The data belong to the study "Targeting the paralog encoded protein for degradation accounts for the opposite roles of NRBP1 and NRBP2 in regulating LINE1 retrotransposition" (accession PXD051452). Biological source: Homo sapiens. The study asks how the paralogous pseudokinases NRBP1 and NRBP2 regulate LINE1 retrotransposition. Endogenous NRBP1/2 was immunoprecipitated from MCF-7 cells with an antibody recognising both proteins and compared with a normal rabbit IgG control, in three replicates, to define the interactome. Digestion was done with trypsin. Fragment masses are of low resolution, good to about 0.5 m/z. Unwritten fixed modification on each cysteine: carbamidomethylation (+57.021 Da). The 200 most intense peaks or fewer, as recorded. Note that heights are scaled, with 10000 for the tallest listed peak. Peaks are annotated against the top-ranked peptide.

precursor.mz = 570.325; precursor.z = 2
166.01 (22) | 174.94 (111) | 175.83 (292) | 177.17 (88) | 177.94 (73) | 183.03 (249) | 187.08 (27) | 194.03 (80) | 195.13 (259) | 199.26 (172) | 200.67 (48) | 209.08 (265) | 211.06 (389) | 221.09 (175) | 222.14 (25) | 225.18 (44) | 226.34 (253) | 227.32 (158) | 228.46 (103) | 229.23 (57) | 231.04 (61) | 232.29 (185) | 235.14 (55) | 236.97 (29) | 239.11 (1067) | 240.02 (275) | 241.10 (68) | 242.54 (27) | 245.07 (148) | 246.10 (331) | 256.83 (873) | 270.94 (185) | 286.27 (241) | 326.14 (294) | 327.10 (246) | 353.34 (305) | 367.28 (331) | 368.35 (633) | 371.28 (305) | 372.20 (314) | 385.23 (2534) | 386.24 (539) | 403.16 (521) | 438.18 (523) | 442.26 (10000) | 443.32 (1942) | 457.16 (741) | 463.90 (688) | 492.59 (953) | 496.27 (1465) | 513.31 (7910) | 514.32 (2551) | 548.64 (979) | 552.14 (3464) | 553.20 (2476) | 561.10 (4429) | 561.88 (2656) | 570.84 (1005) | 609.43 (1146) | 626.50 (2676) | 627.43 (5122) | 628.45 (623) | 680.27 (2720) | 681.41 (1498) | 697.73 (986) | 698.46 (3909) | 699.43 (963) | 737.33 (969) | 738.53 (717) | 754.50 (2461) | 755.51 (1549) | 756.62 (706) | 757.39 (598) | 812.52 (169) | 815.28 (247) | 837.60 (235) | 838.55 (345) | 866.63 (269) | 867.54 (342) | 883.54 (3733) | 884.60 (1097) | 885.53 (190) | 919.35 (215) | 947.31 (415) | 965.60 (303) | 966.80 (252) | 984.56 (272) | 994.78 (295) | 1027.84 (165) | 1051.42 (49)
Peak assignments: [(385.23, "y3"), (442.26, "y4"), (513.31, "y5"), (626.50, "y6"), (754.50, "y7"), (883.54, "y8"), (984.56, "y9"), (386.24, "b3"), (514.32, "b4"), (627.43, "b5"), (698.46, "b6"), (965.60, "b9"), (367.28, "y3-H2O"), (239.11, "b2-H2O"), (496.27, "b4-H2O"), (609.43, "b5-H2O or y6-NH3"), (561.10, "precursor-H2O 2+"), (443.32, "y4 isotope"), (628.45, "b5 isotope"), (699.43, "b6 isotope"), (884.60, "y8 isotope")]
Putative peptide: (ac)-LTEQLAGPLR
Certainty: fairly confident
Formula: C50H86N14O16
Share of listed intensity explained: 62%
Cleavages seen: 8 of 9
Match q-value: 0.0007
Protein: Exosome RNA helicase MTR4 (MTREX, P42285)
Observed mass: 1138.635 Da
Order taken from the database: P8-L9